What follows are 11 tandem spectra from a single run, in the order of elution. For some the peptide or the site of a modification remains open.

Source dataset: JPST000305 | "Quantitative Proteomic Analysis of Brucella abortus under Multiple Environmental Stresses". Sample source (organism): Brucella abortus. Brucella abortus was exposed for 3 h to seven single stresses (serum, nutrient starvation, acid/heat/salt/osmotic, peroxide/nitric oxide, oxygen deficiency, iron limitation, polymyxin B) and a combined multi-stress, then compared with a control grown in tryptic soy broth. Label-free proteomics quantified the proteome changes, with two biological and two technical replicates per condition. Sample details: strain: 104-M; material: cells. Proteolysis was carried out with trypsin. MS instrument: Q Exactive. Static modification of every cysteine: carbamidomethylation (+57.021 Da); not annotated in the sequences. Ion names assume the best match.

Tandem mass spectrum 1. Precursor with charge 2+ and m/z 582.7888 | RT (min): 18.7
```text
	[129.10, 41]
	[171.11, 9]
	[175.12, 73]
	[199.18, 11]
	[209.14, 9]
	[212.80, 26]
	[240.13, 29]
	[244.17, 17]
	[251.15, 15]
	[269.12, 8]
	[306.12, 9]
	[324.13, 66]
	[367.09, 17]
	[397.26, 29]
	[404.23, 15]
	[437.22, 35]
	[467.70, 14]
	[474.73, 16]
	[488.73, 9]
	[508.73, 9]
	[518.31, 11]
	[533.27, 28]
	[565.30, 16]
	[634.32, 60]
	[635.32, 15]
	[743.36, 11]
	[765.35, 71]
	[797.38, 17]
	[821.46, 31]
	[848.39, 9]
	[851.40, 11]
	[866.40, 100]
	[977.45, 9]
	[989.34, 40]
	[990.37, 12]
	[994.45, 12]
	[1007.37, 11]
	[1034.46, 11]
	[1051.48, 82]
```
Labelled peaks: 175.12 (y1); 404.23 (y3); 533.27 (y4); 634.32 (y5); 765.35 (y6); 866.40 (y7); 994.45 (y8); 1051.48 (y9); 171.11 (b2); 848.39 (y7-H2O); 977.45 (y8-NH3); 488.73 (y8-H2O++); 1034.46 (y9-NH3)
Best hit: IGQTMTEQTR (99%)

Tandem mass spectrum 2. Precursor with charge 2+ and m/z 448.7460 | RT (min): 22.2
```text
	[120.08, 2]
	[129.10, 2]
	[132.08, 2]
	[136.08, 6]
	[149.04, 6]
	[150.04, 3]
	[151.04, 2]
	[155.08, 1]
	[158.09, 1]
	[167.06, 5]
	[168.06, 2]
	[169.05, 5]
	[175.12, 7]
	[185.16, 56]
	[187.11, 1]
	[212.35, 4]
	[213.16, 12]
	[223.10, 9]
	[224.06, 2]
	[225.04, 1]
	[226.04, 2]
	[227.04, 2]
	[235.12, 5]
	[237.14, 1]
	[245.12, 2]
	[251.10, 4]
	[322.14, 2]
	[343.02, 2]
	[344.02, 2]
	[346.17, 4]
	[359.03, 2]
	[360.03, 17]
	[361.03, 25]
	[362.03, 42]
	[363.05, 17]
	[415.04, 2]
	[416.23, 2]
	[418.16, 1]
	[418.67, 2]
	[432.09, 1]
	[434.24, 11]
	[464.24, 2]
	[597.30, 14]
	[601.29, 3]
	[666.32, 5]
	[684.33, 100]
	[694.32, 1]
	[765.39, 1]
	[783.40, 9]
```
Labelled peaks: 175.12 (y1); 434.24 (y4); 597.30 (y5); 684.33 (y6); 783.40 (y7); 213.16 (b2); 158.09 (y1-NH3); 245.12 (y2-NH3); 346.17 (y3-NH3); 416.23 (y4-H2O); 666.32 (y6-H2O); 765.39 (y7-H2O); 185.16 (a2); 187.11 (internal VS); 251.10 (internal SY); 322.14 (internal SYA); 136.08 (imm Y)
Best hit: LVSYATSR (99%)

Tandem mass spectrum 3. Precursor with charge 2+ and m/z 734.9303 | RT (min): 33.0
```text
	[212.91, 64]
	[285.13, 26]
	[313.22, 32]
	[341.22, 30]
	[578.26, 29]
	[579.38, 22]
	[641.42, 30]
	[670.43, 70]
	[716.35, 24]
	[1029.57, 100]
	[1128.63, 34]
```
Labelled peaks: 641.42 (y6); 1029.57 (y10); 1128.63 (y11); 341.22 (b4); 313.22 (a4)
Best hit: LGAVVTATDVRPAAK (60%)

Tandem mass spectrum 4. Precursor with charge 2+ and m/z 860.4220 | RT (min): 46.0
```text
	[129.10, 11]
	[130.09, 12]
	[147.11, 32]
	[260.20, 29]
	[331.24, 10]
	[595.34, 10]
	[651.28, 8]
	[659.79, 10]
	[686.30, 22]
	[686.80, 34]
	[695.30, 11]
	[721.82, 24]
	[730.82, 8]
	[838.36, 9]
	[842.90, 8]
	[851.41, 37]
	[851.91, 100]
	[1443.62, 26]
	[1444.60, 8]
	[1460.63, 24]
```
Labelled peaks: 147.11 (y1); 260.20 (y2); 331.24 (y3); 595.34 (y10++); 659.79 (b11++); 695.30 (b12++); 1460.63 (b13); 730.82 (b13++); 129.10 (y1-H2O); 130.09 (y1-NH3); 651.28 (b11-NH3++); 686.30 (b12-H2O++); 686.80 (b12-NH3++); 1443.62 (b13-NH3); 721.82 (b13-H2O++); 851.41 (p-H2O++); 851.91 (p-NH3++)
Best hit: QGDDDLREQFNAAIK (90%)

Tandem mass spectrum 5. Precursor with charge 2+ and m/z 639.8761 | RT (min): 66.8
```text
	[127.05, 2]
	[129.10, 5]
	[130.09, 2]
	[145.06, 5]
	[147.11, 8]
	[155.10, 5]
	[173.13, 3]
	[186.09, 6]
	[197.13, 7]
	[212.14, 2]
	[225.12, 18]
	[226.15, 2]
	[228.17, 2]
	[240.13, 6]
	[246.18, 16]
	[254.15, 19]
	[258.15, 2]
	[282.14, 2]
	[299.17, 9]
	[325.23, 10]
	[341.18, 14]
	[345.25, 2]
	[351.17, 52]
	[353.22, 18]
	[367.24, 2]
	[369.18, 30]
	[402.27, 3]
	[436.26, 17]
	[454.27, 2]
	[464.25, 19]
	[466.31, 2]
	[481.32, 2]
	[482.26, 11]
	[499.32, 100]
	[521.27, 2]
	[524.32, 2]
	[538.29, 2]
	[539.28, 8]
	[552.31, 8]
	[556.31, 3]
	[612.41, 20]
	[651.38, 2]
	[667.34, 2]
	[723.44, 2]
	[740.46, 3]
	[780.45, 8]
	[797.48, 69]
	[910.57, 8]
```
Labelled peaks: 147.11 (y1); 246.18 (y2); 345.25 (y3); 402.27 (y4); 499.32 (y5); 612.41 (y6); 740.46 (y7); 797.48 (y8); 910.57 (y9); 225.12 (b2); 282.14 (b3); 369.18 (b4); 482.26 (b5); 539.28 (b6); 667.34 (b7); 129.10 (y1-H2O); 130.09 (y1-NH3); 228.17 (y2-H2O); 723.44 (y7-NH3); 351.17 (b4-H2O); 464.25 (b5-H2O); 521.27 (b6-H2O); 197.13 (a2); 254.15 (a3); 341.18 (a4); 454.27 (a5); 127.05 (internal GS-H2O); 145.06 (internal GS); 186.09 (internal GQ); 240.13 (internal LGS-H2O); 258.15 (internal LGS); 299.17 (internal LGQ); 353.22 (internal PGVV)
Best hit: [-17.0265]-QLGSLGQIPGVVK (99%)

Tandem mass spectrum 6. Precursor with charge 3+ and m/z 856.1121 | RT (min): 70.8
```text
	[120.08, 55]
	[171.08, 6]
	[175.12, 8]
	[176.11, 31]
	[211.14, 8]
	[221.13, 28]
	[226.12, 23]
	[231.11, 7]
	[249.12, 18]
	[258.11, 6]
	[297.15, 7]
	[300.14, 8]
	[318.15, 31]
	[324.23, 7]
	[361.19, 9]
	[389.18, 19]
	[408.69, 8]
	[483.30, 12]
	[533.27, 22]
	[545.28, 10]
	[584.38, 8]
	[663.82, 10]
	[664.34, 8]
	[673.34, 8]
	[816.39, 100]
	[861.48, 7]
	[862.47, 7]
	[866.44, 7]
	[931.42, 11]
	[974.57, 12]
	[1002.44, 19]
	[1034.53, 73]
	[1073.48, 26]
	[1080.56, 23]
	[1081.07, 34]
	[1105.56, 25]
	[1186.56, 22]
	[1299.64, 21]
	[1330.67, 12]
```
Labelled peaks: 175.12 (y1); 533.27 (y4); 816.39 (y7); 408.69 (y7++); 931.42 (y8); 1002.44 (y9); 1073.48 (y10); 1186.56 (y11); 1299.64 (y12); 1080.56 (y20++); 249.12 (b2); 231.11 (b2-H2O); 318.15 (b3-H2O); 389.18 (b4-H2O); 221.13 (a2); 211.14 (internal PI); 258.11 (internal QE); 120.08 (imm F); 1081.07 (y20++ isotope)
Best hit: FTSAPILEASHILIAADPADQETR (90%)

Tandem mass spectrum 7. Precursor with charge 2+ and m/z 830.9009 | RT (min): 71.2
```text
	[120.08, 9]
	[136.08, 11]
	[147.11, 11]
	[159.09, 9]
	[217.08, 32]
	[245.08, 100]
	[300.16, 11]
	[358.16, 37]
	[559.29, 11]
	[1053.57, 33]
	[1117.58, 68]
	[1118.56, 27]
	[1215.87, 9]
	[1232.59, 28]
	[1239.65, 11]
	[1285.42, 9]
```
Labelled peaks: 147.11 (y1); 1117.58 (y9); 559.29 (y9++); 1232.59 (y10); 245.08 (b2); 358.16 (b3); 1053.57 (y9-CH4SO); 1239.65 (y11-CH4SO); 217.08 (a2); 300.16 (internal IAD); 159.09 (imm W)
Best hit: DEIADPENLAM[+15.9949]WLK (90%)

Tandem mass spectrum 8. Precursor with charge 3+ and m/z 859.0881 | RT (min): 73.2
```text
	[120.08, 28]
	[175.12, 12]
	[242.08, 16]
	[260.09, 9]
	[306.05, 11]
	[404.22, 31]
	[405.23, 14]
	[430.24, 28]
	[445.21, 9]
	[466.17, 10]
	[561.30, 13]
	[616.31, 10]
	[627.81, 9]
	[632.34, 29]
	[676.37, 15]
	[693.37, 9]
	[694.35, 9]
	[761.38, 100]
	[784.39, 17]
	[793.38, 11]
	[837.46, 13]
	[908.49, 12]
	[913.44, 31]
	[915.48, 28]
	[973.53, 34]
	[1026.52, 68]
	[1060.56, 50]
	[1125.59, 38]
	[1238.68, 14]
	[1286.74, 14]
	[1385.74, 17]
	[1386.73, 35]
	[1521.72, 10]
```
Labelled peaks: 784.39 (y7); 913.44 (y8); 1026.52 (y9); 1125.59 (y10); 1238.68 (y11); 1385.74 (y12); 693.37 (y12++); 915.48 (y18++); 260.09 (b3); 242.08 (b3-H2O); 120.08 (imm F)
Best hit: DGSAGGGMISGSGGVFLVLESVDHAQK (90%)

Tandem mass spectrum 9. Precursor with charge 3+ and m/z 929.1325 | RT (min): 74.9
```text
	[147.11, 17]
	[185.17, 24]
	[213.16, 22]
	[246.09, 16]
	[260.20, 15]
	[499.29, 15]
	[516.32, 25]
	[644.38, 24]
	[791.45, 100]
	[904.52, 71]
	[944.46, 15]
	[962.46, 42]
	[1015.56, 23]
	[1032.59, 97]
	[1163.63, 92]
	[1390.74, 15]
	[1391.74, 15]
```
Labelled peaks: 147.11 (y1); 260.20 (y2); 516.32 (y4); 644.38 (y5); 791.45 (y6); 904.52 (y7); 1032.59 (y8); 1163.63 (y9); 1390.74 (y11); 213.16 (b2); 962.46 (b10); 499.29 (y4-NH3); 1015.56 (y8-NH3); 944.46 (b10-H2O); 185.17 (a2); 246.09 (internal NM); 1391.74 (y11 isotope)
Best hit: LVTCGSTSGVSTNMNLMQLFQQQLK (90%)

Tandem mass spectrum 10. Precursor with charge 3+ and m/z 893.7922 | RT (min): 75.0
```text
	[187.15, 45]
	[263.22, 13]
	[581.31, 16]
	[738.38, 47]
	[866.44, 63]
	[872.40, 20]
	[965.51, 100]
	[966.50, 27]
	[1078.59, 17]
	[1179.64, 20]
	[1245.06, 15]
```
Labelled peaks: 738.38 (y6); 866.44 (y7); 965.51 (y8); 1078.59 (y9); 1179.64 (y10); 872.40 (b9); 187.15 (a2)
Best hit: TIADDAGLDVPSPTFTLVQSYEALR (90%)

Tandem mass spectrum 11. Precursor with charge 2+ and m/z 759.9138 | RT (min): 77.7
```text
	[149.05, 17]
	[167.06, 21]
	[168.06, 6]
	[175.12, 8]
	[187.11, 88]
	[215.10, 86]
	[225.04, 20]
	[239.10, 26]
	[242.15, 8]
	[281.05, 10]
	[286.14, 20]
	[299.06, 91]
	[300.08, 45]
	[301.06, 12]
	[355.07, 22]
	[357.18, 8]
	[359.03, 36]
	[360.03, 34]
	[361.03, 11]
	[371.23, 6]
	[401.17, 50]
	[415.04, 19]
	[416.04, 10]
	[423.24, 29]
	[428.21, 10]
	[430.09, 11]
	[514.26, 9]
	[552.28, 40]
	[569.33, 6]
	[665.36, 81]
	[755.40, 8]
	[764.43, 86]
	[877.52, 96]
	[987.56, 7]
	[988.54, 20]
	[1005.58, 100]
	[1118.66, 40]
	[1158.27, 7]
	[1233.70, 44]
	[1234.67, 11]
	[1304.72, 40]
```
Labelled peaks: 175.12 (y1); 423.24 (y3); 552.28 (y4); 665.36 (y5); 764.43 (y6); 877.52 (y7); 1005.58 (y8); 1118.66 (y9); 1233.70 (y10); 1304.72 (y11); 215.10 (b2); 286.14 (b3); 401.17 (b4); 514.26 (b5); 755.40 (b7); 987.56 (y8-H2O); 988.54 (y8-NH3); 187.11 (a2); 242.15 (internal LQ); 357.18 (internal DLQ); 428.21 (internal ADLQ)
Best hit: DVADLQLVIETFR (99%)